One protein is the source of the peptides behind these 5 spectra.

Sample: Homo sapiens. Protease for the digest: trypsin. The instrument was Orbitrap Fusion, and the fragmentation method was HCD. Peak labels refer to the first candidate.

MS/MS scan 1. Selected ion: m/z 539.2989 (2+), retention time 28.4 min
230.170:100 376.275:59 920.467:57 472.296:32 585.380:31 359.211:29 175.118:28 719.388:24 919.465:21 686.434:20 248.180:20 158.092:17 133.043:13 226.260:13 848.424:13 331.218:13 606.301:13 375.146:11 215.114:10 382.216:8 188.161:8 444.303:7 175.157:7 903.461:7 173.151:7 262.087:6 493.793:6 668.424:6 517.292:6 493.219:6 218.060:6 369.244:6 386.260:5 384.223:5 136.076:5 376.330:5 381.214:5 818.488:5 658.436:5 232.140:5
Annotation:
| m/z | ion |
|---|---|
| 175.12 | y1 |
| 232.14 | y2 |
| 493.22 | y4 |
| 606.30 | y5 |
| 719.39 | y6 |
| 359.21 | b1 |
| 472.30 | b2 |
| 585.38 | b3 |
| 686.43 | b4 |
| 158.09 | y1-NH3 |
| 215.11 | y2-NH3 |
| 375.15 | y3-NH3 |
| 668.42 | b4-H2O |
| 331.22 | a1 |
| 444.30 | a2 |
| 658.44 | a4 |
| 133.04 | Imm-C(cam) |
| 230.17 | whole tag |
Putative IDs:
- [TMT6plex]-EILTC[Carbamidomethyl]GR	0.99

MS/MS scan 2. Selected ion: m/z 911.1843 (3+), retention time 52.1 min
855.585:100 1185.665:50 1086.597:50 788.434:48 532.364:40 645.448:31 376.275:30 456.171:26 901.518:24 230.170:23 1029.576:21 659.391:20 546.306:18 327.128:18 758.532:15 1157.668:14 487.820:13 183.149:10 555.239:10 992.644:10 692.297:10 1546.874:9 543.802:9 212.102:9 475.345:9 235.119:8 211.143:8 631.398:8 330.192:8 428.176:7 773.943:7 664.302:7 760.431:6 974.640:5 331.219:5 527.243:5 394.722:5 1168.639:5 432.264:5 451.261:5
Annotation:
| m/z | ion |
|---|---|
| 376.28 | y1 |
| 475.35 | y2 |
| 532.36 | y3 |
| 645.45 | y4 |
| 758.53 | y5 |
| 855.59 | y6 |
| 992.64 | y7 |
| 1546.87 | y12 |
| 773.94 | y12++ |
| 331.22 | b1 |
| 432.26 | b2 |
| 546.31 | b3 |
| 659.39 | b4 |
| 788.43 | b5 |
| 901.52 | b6 |
| 1029.58 | b7 |
| 1086.60 | b8 |
| 1185.67 | b9 |
| 1168.64 | b9-NH3 |
| 631.40 | a4 |
| 1157.67 | a9 |
| 183.15 | int PL-CO |
| 211.14 | int PL |
| 212.10 | int PN |
| 235.12 | int HP |
| 327.13 | int PND |
| 456.17 | int PNDE |
| 555.24 | int PNDEV |
| 692.30 | int PNDEVH |
| 230.17 | whole tag |
Putative IDs:
- [TMT6plex]-TTNIELQGVPNDEVHPLLGVK[TMT6plex]	0.99

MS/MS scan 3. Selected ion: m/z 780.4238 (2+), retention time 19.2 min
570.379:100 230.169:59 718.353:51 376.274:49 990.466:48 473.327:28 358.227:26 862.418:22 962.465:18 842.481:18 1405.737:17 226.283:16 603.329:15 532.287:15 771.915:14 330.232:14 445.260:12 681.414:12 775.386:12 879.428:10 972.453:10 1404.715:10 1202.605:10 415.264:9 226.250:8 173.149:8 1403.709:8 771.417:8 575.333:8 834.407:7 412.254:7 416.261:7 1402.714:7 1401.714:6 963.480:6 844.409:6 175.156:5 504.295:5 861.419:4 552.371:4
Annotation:
| m/z | ion |
|---|---|
| 376.27 | y1 |
| 473.33 | y2 |
| 570.38 | y3 |
| 842.48 | y6 |
| 1202.61 | y10 |
| 358.23 | b1 |
| 445.26 | b2 |
| 532.29 | b3 |
| 603.33 | b4 |
| 718.35 | b5 |
| 775.39 | b6 |
| 862.42 | b7 |
| 990.47 | b8 |
| 552.37 | y3-H2O |
| 681.41 | y4-NH3 |
| 844.41 | b7-H2O |
| 972.45 | b8-H2O |
| 330.23 | a1 |
| 504.30 | a3 |
| 575.33 | a4 |
| 834.41 | a7 |
| 962.47 | a8 |
| 771.42 | parent-H2O++ |
| 771.92 | parent-NH3++ |
| 230.17 | whole tag |
Putative IDs:
- [TMT6plex]-QSSADGSQPPK[TMT6plex]	0.99

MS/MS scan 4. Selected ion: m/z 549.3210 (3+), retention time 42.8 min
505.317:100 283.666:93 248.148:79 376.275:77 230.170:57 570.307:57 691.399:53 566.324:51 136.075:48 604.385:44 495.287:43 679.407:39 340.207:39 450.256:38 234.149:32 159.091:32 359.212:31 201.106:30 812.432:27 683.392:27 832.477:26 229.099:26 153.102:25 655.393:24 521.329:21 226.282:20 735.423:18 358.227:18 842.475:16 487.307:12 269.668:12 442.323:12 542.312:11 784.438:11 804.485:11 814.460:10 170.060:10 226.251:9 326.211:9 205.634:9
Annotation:
| m/z | ion |
|---|---|
| 376.28 | y1 |
| 505.32 | y2 |
| 691.40 | y3 |
| 804.49 | y4 |
| 358.23 | b1 |
| 495.29 | b2 |
| 248.15 | b2++ |
| 566.32 | b3 |
| 283.67 | b3++ |
| 679.41 | b4 |
| 340.21 | b4++ |
| 842.48 | b5 |
| 487.31 | y2-H2O |
| 136.08 | Imm-Y |
| 159.09 | Imm-W |
| 230.17 | whole tag |
Putative IDs:
- [TMT6plex]-QHALYIWEK[TMT6plex]	0.99

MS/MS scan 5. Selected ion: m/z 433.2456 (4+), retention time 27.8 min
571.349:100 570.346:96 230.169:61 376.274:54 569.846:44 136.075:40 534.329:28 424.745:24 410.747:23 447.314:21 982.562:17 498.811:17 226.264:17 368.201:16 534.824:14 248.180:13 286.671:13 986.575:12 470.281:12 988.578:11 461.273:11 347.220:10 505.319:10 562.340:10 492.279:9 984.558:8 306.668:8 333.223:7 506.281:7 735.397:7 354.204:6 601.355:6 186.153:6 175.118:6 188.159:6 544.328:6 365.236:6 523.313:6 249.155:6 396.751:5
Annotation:
| m/z | ion |
|---|---|
| 376.27 | y1 |
| 447.31 | y2 |
| 286.67 | b3++ |
| 735.40 | b4 |
| 368.20 | b4++ |
| 424.75 | b5++ |
| 506.28 | b6++ |
| 544.33 | y3-NH3 |
| 601.36 | y4-NH3 |
| 136.08 | Imm-Y |
| 230.17 | whole tag |
Putative IDs:
- [TMT6plex]-RGEYIYTGNAK[TMT6plex]	0.99

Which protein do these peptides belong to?
Retinoblastoma-binding protein 5 (RBBP5, Q15291).

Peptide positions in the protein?
RGEYIYTGNAK (162-172), EILTCGR (229-235), QHALYIWEK (273-281), QSSADGSQPPK (439-449), TTNIELQGVPNDEVHPLLGVK (454-474).

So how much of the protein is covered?
Coverage by residue: 59 of 538 (11%).